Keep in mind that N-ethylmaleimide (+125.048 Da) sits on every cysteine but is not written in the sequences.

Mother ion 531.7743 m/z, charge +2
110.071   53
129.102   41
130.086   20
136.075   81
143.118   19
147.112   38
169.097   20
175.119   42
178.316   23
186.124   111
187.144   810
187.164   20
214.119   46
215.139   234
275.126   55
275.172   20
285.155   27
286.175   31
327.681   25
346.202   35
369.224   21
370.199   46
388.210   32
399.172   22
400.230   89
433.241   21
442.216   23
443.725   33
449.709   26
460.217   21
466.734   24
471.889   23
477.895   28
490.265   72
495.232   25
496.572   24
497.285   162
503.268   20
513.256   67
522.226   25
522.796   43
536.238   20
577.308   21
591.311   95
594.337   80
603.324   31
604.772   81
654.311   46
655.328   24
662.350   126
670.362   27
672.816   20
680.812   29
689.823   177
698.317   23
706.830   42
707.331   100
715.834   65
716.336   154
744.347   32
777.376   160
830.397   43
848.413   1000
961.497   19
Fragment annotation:
- 147.112: y1
- 275.172: y2
- 433.241: y4
- 490.265: y5
- 591.311: y6
- 662.350: y7
- 777.376: y8
- 848.413: y9
- 961.497: y10
- 215.139: b2
- 286.175: b3
- 129.102: y1-H2O
- 130.086: y1-NH3
- 830.397: y9-H2O
- 187.144: a2
Likeliest peptide: TIADATGSAQK, probability 99%
Mods: none
Molecular formula: C43H75N13O18
Error: -1.2 ppm
Explained intensity: 54%
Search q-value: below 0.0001
Observed mass: 1061.534 Da
Cleavage: one end was not made by the enzyme
Order not fixed by the main ion series: S8-A9

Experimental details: Species in the dataset: Yarrowia lipolytica and Rhodotorula toruloides. Experimental condition: strain: IFO0880; material: cells; method: label-free data-dependent acquisition, Orbitrap Fusion Lumos. Cleaved with trypsin. How were the ions fragmented? By HCD.